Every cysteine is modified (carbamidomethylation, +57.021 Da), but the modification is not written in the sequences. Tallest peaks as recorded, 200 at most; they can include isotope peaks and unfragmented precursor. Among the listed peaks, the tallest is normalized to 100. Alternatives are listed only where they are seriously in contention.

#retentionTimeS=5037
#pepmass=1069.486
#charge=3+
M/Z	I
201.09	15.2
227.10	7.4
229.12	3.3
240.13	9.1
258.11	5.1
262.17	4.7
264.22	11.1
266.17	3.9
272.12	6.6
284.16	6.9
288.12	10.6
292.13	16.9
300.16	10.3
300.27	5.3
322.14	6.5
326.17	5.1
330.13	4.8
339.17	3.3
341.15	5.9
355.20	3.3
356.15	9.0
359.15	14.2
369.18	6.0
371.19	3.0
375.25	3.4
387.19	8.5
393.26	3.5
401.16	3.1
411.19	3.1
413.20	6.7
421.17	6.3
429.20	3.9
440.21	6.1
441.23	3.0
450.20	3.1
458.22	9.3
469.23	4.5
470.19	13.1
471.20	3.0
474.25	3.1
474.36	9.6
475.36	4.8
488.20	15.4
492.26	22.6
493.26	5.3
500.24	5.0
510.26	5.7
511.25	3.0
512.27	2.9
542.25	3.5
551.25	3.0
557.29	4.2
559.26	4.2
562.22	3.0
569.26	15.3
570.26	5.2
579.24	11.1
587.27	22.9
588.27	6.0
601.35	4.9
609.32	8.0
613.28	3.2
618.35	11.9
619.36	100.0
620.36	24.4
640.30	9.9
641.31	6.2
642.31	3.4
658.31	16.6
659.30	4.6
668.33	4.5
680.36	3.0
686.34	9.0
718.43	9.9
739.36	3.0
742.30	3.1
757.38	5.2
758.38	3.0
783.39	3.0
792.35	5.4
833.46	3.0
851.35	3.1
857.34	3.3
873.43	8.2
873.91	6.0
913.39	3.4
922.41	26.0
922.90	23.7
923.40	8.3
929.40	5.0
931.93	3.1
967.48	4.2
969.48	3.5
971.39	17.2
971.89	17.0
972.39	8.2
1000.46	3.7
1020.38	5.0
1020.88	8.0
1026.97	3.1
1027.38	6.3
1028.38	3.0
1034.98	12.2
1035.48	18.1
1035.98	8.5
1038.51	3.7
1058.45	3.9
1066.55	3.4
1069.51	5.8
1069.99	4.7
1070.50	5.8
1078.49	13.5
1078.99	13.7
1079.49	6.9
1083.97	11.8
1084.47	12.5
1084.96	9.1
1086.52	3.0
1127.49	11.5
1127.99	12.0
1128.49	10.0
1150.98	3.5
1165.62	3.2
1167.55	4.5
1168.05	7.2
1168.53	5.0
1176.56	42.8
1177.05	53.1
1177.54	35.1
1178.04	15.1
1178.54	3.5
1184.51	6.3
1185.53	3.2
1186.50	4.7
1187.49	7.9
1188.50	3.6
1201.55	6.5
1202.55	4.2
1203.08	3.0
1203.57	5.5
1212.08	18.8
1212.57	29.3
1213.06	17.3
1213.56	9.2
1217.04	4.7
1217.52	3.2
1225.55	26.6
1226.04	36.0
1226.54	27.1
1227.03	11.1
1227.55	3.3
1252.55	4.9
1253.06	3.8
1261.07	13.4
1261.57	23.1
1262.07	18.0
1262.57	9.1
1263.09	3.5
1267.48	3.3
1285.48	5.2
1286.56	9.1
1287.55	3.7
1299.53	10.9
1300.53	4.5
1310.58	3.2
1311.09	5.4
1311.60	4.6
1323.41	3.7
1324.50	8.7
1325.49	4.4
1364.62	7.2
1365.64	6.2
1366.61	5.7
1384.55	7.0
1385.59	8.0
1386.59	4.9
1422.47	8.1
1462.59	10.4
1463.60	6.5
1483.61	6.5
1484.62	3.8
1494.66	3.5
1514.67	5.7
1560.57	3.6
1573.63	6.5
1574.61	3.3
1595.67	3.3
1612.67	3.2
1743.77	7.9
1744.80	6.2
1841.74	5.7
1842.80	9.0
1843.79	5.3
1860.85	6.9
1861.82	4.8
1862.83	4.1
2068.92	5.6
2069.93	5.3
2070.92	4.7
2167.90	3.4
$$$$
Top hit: VSAEAEVAPVSPEVTQEVVEEHCAS[Phospho]PEDK[Label:2H(4)] [confident]
Matched intensity: 43%
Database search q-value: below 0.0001
Organism: Homo sapiens
Observed mass: 3205.436 Da
Fragment assignments: b3-H2O at 240.13, y2 at 266.17, int. AEA at 272.12, int. PVS at 284.16, int. SAE at 288.12, int. AEV at 300.16, int. PEV at 326.17, y5^2+ at 330.13, int. APVS at 355.20, b4-H2O at 369.18, int. AEVA at 371.19, b4 at 387.19, int. VSPE at 413.20, int. EAEV at 429.20, b5-H2O at 440.21, b5 at 458.22, y4-H2O at 474.25, y4 at 492.26, y4 M+1 at 493.26, int. PVSPE at 510.26, int. PVSPE M+1 at 511.25, b6-H2O at 569.26, b6-H2O M+1 at 570.26, b6 at 587.27, int. PVSPEV at 609.32, b7-H2O at 668.33, b7 at 686.34, b8-H2O at 739.36, y12^2+ at 742.30, b8 at 757.38, b8 M+1 at 758.38, y7-H3PO4 at 792.35, y8-H3PO4 at 929.40, y8 at 1027.38, y8 M+1 at 1028.38, y18-H3PO4^2+ at 1034.98, y18-H3PO4^2+ M+1 at 1035.48, y18-H3PO4^2+ M+2 at 1035.98, y9-H3PO4 at 1058.45, y19-H3PO4^2+ at 1078.49, y19-H3PO4^2+ M+1 at 1078.99, y19-H3PO4^2+ M+2 at 1079.49, y18^2+ at 1083.97, y18^2+ M+1 at 1084.47, y19^2+ at 1127.49, y19^2+ M+1 at 1127.99, y19^2+ M+2 at 1128.49, y21-H3PO4^2+ at 1176.56, y10-H3PO4 at 1187.49, y10-H3PO4 M+1 at 1188.50, y22-H3PO4^2+ at 1212.08, y22-H3PO4^2+ M+1 at 1212.57, y21-NH3^2+ at 1217.04, y21^2+ at 1225.55, y21^2+ M+1 at 1226.04, y21^2+ M+2 at 1226.54, y22-NH3^2+ at 1252.55, y22-NH3^2+ M+1 at 1253.06, y22^2+ at 1261.07, y22^2+ M+1 at 1261.57, y22^2+ M+2 at 1262.07, y22^2+ M+3 at 1262.57, y10-H2O at 1267.48, y10 at 1285.48, y11-H3PO4 at 1286.56, y11-H3PO4 M+1 at 1287.55, y23^2+ at 1310.58, y23^2+ M+1 at 1311.09, y24-NH3^2+ at 1366.61, y11 at 1384.55, y12 at 1483.61, y12 M+1 at 1484.62, y13-H3PO4 at 1514.67, y13 at 1612.67, y15-H3PO4 at 1743.77, y15 at 1841.74, y18-H3PO4 at 2068.92, y18-H3PO4 M+1 at 2069.93, y18-H3PO4 M+2 at 2070.92

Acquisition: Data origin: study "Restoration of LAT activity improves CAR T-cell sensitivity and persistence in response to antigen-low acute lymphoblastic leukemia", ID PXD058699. Sample: Homo sapiens. Proteins were cut into peptides with trypsin. MS/MS on Q Exactive HF-X, fragmentation by HCD.